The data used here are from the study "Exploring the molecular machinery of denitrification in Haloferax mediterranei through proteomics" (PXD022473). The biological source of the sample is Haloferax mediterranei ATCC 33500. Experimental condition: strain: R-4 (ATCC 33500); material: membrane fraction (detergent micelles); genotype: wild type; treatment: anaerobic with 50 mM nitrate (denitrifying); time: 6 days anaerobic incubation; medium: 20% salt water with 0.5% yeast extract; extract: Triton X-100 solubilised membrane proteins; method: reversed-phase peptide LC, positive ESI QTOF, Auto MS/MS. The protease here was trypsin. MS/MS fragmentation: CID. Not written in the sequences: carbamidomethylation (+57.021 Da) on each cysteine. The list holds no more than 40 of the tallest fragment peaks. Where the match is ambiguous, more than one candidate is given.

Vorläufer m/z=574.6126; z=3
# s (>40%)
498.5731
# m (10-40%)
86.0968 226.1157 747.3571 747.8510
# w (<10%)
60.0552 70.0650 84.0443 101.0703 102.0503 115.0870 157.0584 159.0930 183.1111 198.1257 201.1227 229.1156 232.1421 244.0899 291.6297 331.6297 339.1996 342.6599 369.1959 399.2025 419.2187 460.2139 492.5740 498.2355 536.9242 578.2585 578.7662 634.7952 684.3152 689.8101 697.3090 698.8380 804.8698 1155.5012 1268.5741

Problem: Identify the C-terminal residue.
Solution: Arginine (R).

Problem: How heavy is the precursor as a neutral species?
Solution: 1720.816 Da, i.e. (m/z − 1.00728) × 3.

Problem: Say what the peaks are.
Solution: 232.1421 -> y2, 369.1959 -> y3, 498.2355 -> y4, 684.3152 -> y5, 342.6599 -> y5^2, 399.2025 -> y6^2, 1155.5012 -> y9, 578.2585 -> y9^2, 1268.5741 -> y10, 634.7952 -> y10^2, 698.8380 -> y11^2, 747.3571 -> y12^2, 498.5731 -> y12^3, 804.8698 -> y13^2, 229.1156 -> b2, 689.8101 -> y11-18^2, 201.1227 -> a2, 339.1996 -> internal PQI, 697.3090 -> internal PQINED, 70.0650 -> immonium P, 84.0443 -> immonium E-18, 86.0968 -> immonium L/I, 101.0703 -> immonium Q, 159.0930 -> immonium W

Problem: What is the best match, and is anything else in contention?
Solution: LDPQINEDIWEHGR
Confidence: 99%